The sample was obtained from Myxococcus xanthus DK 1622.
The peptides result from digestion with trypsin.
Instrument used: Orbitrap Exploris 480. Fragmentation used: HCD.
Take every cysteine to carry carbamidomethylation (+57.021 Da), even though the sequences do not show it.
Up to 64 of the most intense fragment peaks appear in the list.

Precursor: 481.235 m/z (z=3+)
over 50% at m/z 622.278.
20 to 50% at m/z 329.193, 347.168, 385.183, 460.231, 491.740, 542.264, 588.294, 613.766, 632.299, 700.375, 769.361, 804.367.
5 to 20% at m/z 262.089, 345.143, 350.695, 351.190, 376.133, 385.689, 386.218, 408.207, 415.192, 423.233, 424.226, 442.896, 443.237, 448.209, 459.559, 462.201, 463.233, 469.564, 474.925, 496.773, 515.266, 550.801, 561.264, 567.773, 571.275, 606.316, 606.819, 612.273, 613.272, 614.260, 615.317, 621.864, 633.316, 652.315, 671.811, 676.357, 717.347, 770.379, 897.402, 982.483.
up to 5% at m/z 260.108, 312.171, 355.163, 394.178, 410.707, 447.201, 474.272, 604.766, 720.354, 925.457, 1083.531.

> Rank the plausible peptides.
VVCTGGVHAVDGDR
Est. probability: 99%

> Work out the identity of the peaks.
260.11 internal VC
262.09 internal CT
347.17 y3
376.13 internal CTGG
385.18 y7++
415.19 y12+++
448.21 y13+++
460.23 b4
462.20 y4
463.23 y9++
491.74 y10++
542.26 y11++
561.26 y5
567.77 b12-H2O++
613.27 y12-H2O++
613.77 y12-NH3++
622.28 y12++
632.30 y6
671.81 y13++
769.36 y7
925.46 y9
982.48 y10
1083.53 y11